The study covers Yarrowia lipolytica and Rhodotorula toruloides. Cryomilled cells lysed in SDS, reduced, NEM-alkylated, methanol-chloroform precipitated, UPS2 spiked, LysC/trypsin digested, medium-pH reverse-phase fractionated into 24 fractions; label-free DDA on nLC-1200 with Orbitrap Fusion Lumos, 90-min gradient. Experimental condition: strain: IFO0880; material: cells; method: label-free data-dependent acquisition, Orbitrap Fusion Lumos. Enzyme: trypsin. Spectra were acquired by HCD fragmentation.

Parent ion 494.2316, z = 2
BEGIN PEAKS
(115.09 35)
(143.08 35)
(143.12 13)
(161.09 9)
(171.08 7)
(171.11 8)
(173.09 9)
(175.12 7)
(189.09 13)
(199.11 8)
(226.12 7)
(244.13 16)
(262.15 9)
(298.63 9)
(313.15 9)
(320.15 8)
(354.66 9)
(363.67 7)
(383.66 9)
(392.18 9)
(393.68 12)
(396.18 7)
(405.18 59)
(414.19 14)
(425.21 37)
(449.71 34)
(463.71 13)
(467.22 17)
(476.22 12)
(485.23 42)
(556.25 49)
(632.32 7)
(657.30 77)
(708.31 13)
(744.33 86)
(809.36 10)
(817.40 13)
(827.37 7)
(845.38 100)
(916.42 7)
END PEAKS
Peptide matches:
1. AATSTMYSR [almost certain]
Molecular formula: C40H66N12O15S | Theoretical neutral mass: 986.4491 Da | Precursor mass error: -0.5 ppm | Share of listed intensity explained: 72% | Order not shown by the fragments: none
Peak labels: y7 at 845.38; y6 at 744.33; y5 at 657.30; y4 at 556.25; p-H2O 2+ at 485.23; y3 at 425.21; a2 at 115.09; b2 at 143.08; y8-H2O 2+ at 449.71; b3 at 244.13; internal TS at 189.09; b4-H2O at 313.15; internal TS-CO at 161.09; y2 at 262.15; internal AT at 173.09; y5-H2O 2+ at 320.15; y8 at 916.42; b3-H2O at 226.12; y1 at 175.12; y7-H2O at 827.37; internal TS-H2O at 171.08; y6-H2O 2+ at 363.67